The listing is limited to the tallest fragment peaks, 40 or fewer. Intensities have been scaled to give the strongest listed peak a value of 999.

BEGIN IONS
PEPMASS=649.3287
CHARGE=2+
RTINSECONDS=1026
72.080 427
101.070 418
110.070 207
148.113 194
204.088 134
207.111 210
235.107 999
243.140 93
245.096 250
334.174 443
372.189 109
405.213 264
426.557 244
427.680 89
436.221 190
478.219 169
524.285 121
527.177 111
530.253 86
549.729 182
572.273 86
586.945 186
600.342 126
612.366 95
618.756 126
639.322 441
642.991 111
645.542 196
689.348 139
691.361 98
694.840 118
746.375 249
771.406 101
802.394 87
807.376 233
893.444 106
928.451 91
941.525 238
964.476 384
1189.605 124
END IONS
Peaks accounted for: 689.348 is y6, 746.375 is y7 +G, 893.444 is y8 +F, 964.476 is y9 +A, 235.107 is b2 +YA, 334.174 is b3 +V, 405.213 is b4 +A, 807.376 is b8-H2O, 207.111 is a2, 72.080 is Imm-V, 101.070 is Imm-Q
Best match: YAVAFGSEAVQR, 90%
PTMs: none
Formula: C58H88N16O18
Calculated monoisotopic mass: 1296.6463 Da
Matched intensity: 47%
Cleavages seen: 5 of 11
Observed mass: 1296.643 Da
Stretches of unproven order: Y1-A2, S7-R12

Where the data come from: The origin of the sample is Equus caballus. Peptides were produced with trypsin as the protease. The spectra were recorded with CID fragmentation.